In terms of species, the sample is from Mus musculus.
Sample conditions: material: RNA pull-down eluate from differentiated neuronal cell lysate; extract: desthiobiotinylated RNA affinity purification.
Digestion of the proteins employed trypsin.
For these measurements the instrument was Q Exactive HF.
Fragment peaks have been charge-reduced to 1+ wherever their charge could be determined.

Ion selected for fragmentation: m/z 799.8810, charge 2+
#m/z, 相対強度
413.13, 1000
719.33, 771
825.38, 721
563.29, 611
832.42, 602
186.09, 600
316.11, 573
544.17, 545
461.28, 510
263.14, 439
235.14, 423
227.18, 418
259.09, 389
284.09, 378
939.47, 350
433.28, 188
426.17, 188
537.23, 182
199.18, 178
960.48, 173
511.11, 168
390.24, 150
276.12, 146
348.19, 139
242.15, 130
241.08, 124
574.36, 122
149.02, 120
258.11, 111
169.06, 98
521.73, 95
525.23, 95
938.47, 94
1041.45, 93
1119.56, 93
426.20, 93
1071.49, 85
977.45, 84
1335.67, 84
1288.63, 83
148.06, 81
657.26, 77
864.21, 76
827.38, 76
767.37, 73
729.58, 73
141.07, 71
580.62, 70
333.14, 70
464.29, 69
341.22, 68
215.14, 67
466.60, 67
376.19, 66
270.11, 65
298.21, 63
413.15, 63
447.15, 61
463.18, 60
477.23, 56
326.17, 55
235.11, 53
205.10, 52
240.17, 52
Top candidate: LLYAIEETEGFGQE - 99%
Formula: C72H107N15O26
Monoisotopic mass: 1597.7512 Da
Precursor error: -2.3 ppm
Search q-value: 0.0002
Organism: Mus musculus
Stretches of unproven order: E6-E9
Fragment annotation: {"148.06": "y1+", "199.18": "a2+", "227.18": "b2+", "258.11": "y2-H2O+", "259.09": "y2-NH3+", "276.12": "y2+", "316.11": "y3-NH3+", "333.14": "y3+", "348.19": "int. LYA", "390.24": "b3+", "433.28": "a4+", "461.28": "b4+", "463.18": "y4-NH3+", "477.23": "int. YAIE", "537.23": "y5+", "574.36": "b5+", "1119.56": "b10+"}